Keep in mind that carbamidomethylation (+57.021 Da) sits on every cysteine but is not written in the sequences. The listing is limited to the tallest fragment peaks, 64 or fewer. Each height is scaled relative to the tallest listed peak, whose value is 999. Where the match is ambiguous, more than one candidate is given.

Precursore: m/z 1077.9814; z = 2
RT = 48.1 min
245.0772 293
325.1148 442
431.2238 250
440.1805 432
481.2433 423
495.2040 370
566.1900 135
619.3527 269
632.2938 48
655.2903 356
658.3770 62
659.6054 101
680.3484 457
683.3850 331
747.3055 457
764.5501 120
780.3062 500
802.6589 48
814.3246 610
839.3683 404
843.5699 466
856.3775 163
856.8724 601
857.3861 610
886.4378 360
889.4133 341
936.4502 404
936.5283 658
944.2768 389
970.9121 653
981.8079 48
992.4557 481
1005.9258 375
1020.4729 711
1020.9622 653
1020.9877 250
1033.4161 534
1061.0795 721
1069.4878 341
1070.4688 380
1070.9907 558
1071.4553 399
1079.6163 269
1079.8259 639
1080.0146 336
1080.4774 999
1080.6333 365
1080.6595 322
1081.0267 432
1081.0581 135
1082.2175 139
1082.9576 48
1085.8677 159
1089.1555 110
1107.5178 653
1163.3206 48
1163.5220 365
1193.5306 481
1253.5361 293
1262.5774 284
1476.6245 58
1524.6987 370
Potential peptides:
1) DEVVSTDFVGDSHSSIFDAK, 45%
2) anything else, 55%
Peak labels:
b2+ 245.0772
y6+ 680.3484
y16++ 856.8724
y8-H2O+ 886.4378
b9+ 992.4557
y19++ 1020.4729
prec-NH3++ 1069.4878
y11+ 1163.5220
y12+ 1262.5774
y14+ 1524.6987

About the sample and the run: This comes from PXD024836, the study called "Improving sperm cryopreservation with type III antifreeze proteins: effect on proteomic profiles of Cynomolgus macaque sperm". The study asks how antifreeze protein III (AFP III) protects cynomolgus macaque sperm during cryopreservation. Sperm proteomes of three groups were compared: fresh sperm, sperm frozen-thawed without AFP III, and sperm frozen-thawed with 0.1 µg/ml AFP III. Sample details: organism: Macaca fascicularis; material: sperm. Enzyme used for proteolysis: trypsin. Instrument for these spectra: timsTOF Pro.